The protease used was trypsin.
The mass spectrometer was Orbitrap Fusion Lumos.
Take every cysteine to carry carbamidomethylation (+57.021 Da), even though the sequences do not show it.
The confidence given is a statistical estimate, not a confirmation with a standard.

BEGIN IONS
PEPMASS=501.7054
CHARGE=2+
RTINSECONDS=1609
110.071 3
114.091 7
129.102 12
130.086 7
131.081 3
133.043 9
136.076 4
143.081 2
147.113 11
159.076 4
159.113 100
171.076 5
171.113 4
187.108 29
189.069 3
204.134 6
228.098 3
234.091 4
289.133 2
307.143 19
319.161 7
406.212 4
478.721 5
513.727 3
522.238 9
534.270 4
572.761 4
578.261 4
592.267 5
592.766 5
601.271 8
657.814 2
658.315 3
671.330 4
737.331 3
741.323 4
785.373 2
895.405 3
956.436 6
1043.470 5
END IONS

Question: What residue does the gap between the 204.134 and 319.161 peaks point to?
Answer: Subtraction gives 115.027, which matches the residue mass of asparagine (N) with deamidation (115.027).

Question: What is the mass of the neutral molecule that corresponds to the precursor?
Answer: 1001.396 Da, the result of (m/z minus 1.00728) times 2.

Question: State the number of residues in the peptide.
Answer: Residue count: 8.

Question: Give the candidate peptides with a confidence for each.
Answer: CTYCVN[+0.9840]GK
Estimated confidence: 99%

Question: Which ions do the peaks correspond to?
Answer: {"147.113": "y1", "204.134": "y2", "319.161": "y3", "578.261": "y5", "741.323": "y6", "129.102": "y1-H2O", "130.086": "y1-NH3", "187.108": "y2-NH3", "133.043": "a1", "234.091": "a2", "136.076": "immonium Y"}